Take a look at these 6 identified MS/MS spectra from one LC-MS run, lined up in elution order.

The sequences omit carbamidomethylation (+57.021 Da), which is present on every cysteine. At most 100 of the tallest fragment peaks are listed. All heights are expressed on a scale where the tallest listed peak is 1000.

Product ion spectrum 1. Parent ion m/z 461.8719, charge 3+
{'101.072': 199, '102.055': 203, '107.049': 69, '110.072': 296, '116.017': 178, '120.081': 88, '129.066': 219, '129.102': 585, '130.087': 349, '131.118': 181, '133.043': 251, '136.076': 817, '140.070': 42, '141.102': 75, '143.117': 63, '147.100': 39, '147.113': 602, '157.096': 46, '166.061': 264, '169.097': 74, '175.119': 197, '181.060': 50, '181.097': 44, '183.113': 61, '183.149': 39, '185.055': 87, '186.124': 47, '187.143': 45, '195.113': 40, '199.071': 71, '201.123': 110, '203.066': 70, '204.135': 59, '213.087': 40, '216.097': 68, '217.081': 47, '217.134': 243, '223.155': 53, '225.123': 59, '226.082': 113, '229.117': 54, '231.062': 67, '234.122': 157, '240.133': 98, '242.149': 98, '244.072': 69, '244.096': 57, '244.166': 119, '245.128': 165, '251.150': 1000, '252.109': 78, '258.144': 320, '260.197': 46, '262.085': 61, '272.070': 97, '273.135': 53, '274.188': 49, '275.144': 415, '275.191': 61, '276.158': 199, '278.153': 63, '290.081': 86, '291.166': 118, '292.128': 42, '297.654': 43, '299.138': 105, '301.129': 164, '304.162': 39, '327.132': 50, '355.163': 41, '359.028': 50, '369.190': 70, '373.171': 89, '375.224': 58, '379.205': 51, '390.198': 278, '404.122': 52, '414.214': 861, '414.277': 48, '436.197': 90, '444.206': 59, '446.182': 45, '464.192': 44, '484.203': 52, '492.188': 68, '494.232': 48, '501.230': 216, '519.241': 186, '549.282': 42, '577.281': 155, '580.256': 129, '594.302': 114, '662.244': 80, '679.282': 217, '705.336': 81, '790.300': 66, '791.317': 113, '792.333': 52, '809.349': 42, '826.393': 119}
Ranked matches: {"IHYYQCENEK": "99%"}
Modifications: only the fixed ones | Chemical formula: C60H86N16O20S | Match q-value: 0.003 | Residues the ladder does not order: I1-H2
Ions assigned: immonium Q = 101.07 | immonium E = 102.06 | immonium H = 110.07 | y1-H2O+ = 129.10 | y1-NH3+ = 130.09 | immonium C(cam) = 133.04 | immonium Y = 136.08 | y1+ = 147.11 | a2+ = 223.16 | b2+ = 251.15 | y2-H2O+ = 258.14 | CE-CO internal = 262.09 | CE-H2O internal = 272.07 | HY-CO internal = 273.14 | y2+ = 276.16 | CE internal = 290.08 | YQ internal = 292.13 | YY-CO internal = 299.14 | HY internal = 301.13 | YY internal = 327.13 | y3-NH3+ = 373.17 | y3+ = 390.20 | CEN internal = 404.12 | b3+ = 414.21 | HYY internal = 464.19 | y4-H2O+ = 501.23 | y4+ = 519.24 | a4+ = 549.28 | b4+ = 577.28 | y5-NH3+ = 662.24 | b5+ = 705.34 | y6-NH3+ = 790.30

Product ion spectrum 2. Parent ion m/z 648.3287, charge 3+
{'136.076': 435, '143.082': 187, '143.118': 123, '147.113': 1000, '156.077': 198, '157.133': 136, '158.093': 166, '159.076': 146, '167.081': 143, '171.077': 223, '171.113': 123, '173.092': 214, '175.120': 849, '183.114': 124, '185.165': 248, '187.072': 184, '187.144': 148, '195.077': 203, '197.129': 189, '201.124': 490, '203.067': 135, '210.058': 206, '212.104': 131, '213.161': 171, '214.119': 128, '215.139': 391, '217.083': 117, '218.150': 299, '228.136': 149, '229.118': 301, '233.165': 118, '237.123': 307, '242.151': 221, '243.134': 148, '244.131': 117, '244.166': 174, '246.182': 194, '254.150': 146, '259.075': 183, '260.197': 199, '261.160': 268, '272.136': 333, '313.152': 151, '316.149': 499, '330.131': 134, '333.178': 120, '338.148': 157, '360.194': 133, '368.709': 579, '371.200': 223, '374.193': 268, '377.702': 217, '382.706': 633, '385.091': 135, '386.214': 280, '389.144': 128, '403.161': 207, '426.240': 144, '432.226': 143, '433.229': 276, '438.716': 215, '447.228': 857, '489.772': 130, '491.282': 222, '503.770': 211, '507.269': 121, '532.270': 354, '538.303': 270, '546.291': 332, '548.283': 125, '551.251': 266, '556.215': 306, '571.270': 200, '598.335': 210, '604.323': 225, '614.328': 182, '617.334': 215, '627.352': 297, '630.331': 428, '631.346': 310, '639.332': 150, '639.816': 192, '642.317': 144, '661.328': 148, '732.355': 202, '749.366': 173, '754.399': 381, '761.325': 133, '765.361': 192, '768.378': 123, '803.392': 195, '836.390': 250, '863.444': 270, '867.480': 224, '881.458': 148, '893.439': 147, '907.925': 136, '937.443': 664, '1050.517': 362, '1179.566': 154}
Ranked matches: {"KGELQAHEITSSNCQIK": "99%"}
Modifications: only the fixed ones | Chemical formula: C80H135N25O29S | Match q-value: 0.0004 | Residues the ladder does not order: G2-A6, S12-N13, C14-Q15
Ions assigned: y1+ = 147.11 | y2+ = 260.20 | AHE internal = 338.15 | b7-NH3++ = 374.19 | b7++ = 382.71 | b8-NH3++ = 438.72 | b8++ = 447.23 | b9++ = 503.77 | b5-H2O+ = 538.30 | y4+ = 548.28 | b6+ = 627.35 | precursor-H2O+++ = 642.32 | y6+ = 749.37 | y7+ = 836.39 | b8+ = 893.44 | y16++ = 907.93 | y8+ = 937.44 | y9+ = 1050.52 | y10+ = 1179.57

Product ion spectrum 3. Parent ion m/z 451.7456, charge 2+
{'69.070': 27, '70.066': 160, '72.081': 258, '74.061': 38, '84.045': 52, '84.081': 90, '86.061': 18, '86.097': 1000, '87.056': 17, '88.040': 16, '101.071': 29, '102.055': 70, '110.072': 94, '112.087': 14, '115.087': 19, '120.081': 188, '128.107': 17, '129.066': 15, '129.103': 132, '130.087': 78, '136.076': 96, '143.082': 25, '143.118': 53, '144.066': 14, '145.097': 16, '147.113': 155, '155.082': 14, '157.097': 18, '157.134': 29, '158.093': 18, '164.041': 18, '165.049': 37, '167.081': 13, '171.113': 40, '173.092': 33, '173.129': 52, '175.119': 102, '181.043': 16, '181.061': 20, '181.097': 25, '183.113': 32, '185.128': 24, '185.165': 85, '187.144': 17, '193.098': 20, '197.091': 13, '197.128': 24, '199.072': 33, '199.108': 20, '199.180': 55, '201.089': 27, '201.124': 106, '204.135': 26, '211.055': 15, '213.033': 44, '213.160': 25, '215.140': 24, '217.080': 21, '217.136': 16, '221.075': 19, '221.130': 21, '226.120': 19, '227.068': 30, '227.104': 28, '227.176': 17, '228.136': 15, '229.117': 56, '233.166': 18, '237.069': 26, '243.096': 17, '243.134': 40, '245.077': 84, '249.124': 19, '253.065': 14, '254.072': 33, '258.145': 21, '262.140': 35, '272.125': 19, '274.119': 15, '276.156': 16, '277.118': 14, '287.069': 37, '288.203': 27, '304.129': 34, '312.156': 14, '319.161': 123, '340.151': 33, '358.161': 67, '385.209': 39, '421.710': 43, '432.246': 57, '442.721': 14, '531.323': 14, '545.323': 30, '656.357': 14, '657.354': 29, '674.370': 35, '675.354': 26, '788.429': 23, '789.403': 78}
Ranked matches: {"IDELIGDK": "99%"}
Modifications: none | Chemical formula: C39H67N9O15 | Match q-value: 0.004 | Residues the ladder does not order: none
Ions assigned: immonium E-H2O = 84.05 | immonium K-NH3 = 84.08 | immonium L/I = 86.10 | immonium D = 88.04 | immonium E = 102.06 | y1-H2O+ = 129.10 | y1-NH3+ = 130.09 | y1+ = 147.11 | a2+ = 201.12 | b2+ = 229.12 | y2+ = 262.14 | y3+ = 319.16 | b3-H2O+ = 340.15 | b3+ = 358.16 | y4+ = 432.25 | y6-H2O+ = 656.36 | y6+ = 674.37 | y7+ = 789.40

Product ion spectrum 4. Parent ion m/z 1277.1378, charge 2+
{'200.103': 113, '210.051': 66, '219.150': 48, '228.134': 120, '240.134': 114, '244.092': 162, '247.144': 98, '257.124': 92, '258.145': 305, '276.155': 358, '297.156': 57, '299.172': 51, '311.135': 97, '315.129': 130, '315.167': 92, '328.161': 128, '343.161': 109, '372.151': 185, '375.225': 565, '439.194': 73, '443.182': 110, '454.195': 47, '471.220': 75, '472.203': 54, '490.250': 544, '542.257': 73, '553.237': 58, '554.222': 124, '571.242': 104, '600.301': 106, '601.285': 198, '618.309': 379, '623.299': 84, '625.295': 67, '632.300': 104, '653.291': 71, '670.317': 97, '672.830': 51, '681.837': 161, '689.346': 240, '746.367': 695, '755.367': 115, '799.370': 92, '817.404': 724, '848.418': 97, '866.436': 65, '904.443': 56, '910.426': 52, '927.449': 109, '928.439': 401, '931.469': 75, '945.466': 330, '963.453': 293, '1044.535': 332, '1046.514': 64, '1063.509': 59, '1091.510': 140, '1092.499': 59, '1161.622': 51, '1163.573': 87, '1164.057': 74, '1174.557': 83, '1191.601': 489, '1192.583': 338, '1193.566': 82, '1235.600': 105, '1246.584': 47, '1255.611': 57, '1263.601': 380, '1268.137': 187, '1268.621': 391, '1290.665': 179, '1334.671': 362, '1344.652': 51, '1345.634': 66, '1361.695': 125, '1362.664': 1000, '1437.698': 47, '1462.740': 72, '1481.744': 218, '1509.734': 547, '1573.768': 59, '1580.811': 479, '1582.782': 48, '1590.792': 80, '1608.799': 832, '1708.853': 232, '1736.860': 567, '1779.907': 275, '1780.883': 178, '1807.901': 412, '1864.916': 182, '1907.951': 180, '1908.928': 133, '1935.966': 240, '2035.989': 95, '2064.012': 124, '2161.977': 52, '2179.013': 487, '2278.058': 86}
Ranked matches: {"LNSFTERDQTAVFVQAGAQDVEK": "99%"}
Modifications: none | Chemical formula: C110H173N31O39 | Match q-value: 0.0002 | Residues the ladder does not order: L1-N2, T5-E6, E22-K23
Ions assigned: QA internal = 200.10 | VF-CO internal = 219.15 | b2+ = 228.13 | DQ internal = 244.09 | VF internal = 247.14 | QAG internal = 257.12 | y2-H2O+ = 258.15 | y2+ = 276.16 | b3-H2O+ = 297.16 | VQA internal = 299.17 | AQD internal = 315.13 | b3+ = 315.17 | QAGA internal = 328.16 | QDV internal = 343.16 | GAQD internal = 372.15 | y3+ = 375.23 | QDVE internal = 472.20 | y4+ = 490.25 | y5-H2O+ = 600.30 | y5-NH3+ = 601.29 | y5+ = 618.31 | b11-H2O++ = 623.30 | b11++ = 632.30 | b12-H2O++ = 672.83 | b12++ = 681.84 | y6+ = 689.35 | y7+ = 746.37 | b13++ = 755.37 | y8+ = 817.40 | b7+ = 848.42 | b16++ = 904.44 | y9-H2O+ = 927.45 | y9-NH3+ = 928.44 | y17++ = 931.47 | y9+ = 945.47 | b8+ = 963.45 | y10+ = 1044.54 | y19++ = 1046.51 | a9+ = 1063.51 | b9+ = 1091.51 | y21++ = 1163.57 | b10-H2O+ = 1174.56 | y11+ = 1191.60 | a11+ = 1235.60 | b11-NH3+ = 1246.58 | b11+ = 1263.60 | precursor-H2O++ = 1268.14 | precursor-NH3++ = 1268.62 | y12+ = 1290.67 | a12+ = 1334.67 | b12-H2O+ = 1344.65 | b12-NH3+ = 1345.63 | y13+ = 1361.70 | b12+ = 1362.66 | y14+ = 1462.74 | a13+ = 1481.74 | b13+ = 1509.73 | y15-NH3+ = 1573.77 | a14+ = 1580.81 | y15+ = 1590.79 | b14+ = 1608.80 | b15+ = 1736.86 | a16+ = 1779.91 | b16+ = 1807.90 | b17+ = 1864.92 | a18+ = 1907.95 | b18+ = 1935.97 | b19+ = 2064.01 | b20+ = 2179.01

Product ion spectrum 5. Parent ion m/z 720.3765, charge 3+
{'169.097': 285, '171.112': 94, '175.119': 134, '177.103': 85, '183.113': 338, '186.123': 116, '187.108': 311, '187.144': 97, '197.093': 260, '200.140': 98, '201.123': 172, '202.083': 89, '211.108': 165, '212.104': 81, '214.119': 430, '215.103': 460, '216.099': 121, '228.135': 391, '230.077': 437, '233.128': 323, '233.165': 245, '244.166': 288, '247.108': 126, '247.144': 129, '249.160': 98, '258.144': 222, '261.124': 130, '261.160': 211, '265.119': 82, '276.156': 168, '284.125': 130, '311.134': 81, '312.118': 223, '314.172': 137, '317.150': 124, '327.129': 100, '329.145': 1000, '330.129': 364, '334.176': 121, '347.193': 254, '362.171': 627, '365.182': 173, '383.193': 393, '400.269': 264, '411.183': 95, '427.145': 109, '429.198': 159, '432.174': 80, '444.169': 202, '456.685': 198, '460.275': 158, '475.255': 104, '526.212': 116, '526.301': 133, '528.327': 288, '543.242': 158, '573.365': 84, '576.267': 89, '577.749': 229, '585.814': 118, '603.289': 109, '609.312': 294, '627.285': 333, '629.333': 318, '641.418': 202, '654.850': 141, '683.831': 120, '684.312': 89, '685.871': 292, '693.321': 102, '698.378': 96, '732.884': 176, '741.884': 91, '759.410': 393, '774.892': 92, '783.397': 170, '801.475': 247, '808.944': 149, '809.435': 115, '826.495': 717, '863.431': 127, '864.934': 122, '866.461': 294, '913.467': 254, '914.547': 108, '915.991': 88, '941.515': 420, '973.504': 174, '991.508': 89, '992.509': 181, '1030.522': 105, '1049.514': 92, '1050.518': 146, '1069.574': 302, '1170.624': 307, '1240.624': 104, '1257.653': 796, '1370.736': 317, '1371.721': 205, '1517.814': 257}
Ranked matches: {"VNDVDVFLSTQDGQIQRPK": "99%"}
Modifications: none | Chemical formula: C93H151N27O32 | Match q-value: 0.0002 | Residues the ladder does not order: G13-Q14, P18-K19
Ions assigned: LS-H2O internal = 183.11 | a2+ = 186.12 | DV-CO internal = 187.11 | b2-NH3+ = 197.09 | LS internal = 201.12 | ND-CO internal = 202.08 | b2+ = 214.12 | DV internal = 215.10 | ND internal = 230.08 | FL-CO internal = 233.17 | y2+ = 244.17 | VF internal = 247.14 | FL internal = 261.16 | b3-H2O+ = 311.13 | b3-NH3+ = 312.12 | VDV internal = 314.17 | b3+ = 329.15 | DVD internal = 330.13 | DVF internal = 362.17 | y3+ = 400.27 | b4-NH3+ = 411.18 | DVDV internal = 429.20 | STQD internal = 432.17 | DVFL internal = 475.26 | b5-NH3+ = 526.21 | y4+ = 528.33 | b5+ = 543.24 | y10++ = 585.81 | y11++ = 629.33 | y5+ = 641.42 | y12++ = 685.87 | y13++ = 759.41 | y14++ = 808.94 | y7+ = 826.50 | y15++ = 866.46 | y16++ = 915.99 | y8+ = 941.52 | y17++ = 973.50 | y18++ = 1030.52 | y9+ = 1069.57 | y10+ = 1170.62 | y11-NH3+ = 1240.62 | y11+ = 1257.65 | y12+ = 1370.74 | y13+ = 1517.81

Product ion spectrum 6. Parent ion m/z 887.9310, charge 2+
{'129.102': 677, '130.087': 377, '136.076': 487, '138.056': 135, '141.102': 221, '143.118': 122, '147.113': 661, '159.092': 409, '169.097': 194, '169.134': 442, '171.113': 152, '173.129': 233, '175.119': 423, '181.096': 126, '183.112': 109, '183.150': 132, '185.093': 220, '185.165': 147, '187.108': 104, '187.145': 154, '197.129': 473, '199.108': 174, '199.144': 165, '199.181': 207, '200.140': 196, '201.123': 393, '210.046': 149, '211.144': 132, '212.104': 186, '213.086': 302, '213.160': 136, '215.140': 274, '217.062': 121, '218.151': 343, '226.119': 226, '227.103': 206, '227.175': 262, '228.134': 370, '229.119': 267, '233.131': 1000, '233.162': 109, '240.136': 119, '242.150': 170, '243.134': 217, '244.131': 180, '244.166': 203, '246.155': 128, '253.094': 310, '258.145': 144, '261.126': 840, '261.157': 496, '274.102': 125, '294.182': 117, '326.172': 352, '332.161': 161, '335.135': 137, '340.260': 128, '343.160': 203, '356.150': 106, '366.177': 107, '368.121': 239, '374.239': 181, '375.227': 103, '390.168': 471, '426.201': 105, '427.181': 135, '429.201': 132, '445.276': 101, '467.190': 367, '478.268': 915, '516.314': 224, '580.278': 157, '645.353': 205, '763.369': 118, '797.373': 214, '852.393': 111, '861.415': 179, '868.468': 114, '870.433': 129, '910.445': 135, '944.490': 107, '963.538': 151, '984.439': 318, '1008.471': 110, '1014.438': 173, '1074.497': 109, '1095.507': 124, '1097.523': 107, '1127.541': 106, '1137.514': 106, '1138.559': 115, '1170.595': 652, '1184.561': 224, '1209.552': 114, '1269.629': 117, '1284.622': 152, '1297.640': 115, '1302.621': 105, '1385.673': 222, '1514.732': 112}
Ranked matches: {"M(ox)IETNPEEAVEAALNK": "99%"}
Modifications: oxidation on M1 | Chemical formula: C74H123N19O29S | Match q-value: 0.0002 | Residues the ladder does not order: M1-I2, P6-E7, E8-V10
Ions assigned: y1-H2O+ = 129.10 | y1-NH3+ = 130.09 | y1+ = 147.11 | b2-CH4SO+ = 197.13 | a2+ = 233.13 | y2-NH3+ = 244.13 | b2+ = 261.13 | y2+ = 261.16 | b3-CH4SO+ = 326.17 | y3+ = 374.24 | b3+ = 390.17 | PEEA internal = 427.18 | y4+ = 445.28 | y5+ = 516.31 | y6+ = 645.35 | y9+ = 944.49 | y11+ = 1170.60 | y12+ = 1284.62 | y13+ = 1385.67

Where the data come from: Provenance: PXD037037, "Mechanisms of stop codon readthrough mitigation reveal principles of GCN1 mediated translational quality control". Organisms in this study: Caenorhabditis elegans and Homo sapiens. Enzyme: trypsin. MS2 spectra: HCD, acquired on Q Exactive HF.